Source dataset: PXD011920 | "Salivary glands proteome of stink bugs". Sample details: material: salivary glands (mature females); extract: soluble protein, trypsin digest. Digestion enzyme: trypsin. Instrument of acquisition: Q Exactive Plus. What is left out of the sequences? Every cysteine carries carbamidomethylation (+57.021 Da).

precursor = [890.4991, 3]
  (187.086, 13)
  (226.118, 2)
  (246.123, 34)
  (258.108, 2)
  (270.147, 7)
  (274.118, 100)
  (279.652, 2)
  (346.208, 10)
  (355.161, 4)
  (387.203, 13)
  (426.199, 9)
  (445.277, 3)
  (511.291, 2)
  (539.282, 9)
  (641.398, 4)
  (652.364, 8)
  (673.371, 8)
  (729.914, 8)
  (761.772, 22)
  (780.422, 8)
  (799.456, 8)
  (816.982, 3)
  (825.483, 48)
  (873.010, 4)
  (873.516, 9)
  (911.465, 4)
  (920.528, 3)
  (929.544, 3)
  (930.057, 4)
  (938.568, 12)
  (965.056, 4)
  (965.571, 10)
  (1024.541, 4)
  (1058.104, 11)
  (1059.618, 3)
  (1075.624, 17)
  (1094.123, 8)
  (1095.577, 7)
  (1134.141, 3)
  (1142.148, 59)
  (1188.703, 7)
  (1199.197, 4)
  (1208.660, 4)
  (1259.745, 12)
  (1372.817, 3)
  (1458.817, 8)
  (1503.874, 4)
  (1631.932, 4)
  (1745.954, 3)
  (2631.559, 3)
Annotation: 346.208 y3, 445.277 y4, 641.398 y6, 825.483 y8, 938.568 y9, 1075.624 y10, 1188.703 y11, 1259.745 y12, 1372.817 y13, 1503.874 y14, 1631.932 y15, 873.010 y16²⁺, 929.544 y17²⁺, 1058.104 y20²⁺, 1142.148 y22²⁺, 761.772 y22³⁺, 274.118 b2, 387.203 b3, 246.123 a2, 226.118 int PAG, 258.108 int AGE, 355.161 int PAGE, 426.199 int PAGEA, 539.282 int PAGEAL
Best hit: SWLPAGEALLQMIAIHLPSPVVAQK
Reliability: 99%
Other candidates: none in contention
PTMs: none
Elemental formula: C124H201N31O32S
Error: -0.7 ppm
Backbone bonds with an ion: 16 of 24
Stretches of unproven order: S1-W2, P4-A5, G6-A8, P18-S19, P20-V21, A23-K25